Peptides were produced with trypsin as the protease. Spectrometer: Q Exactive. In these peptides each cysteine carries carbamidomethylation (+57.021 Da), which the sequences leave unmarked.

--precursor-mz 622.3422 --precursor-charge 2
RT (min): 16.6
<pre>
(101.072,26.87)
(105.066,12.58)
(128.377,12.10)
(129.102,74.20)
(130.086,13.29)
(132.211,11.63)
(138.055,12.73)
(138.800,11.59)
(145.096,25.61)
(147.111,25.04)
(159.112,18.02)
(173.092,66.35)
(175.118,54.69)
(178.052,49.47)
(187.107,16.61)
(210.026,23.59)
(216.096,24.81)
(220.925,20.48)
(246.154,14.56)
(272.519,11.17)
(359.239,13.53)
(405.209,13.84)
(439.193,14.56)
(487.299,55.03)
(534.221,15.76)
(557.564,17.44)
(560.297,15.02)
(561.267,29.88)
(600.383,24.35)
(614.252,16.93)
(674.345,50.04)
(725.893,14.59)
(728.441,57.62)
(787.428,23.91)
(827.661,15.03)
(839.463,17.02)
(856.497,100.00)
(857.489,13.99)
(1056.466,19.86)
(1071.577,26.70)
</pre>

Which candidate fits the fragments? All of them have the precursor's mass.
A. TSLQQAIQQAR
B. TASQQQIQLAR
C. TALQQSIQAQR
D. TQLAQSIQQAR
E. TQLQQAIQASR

The answer is B. Matched b and y ion counts: 2 for A, 9 for B, 3 for C, 2 for D and 1 for E.

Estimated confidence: confident
Annotated peaks: 101.07: immonium Q, 145.10: a2, 173.09: b2, 175.12: y1, 216.10: internal SQ, 246.15: y2, 359.24: y3, 487.30: y4, 600.38: y5, 728.44: y6, 839.46: y7-17, 856.50: y7, 1071.58: y9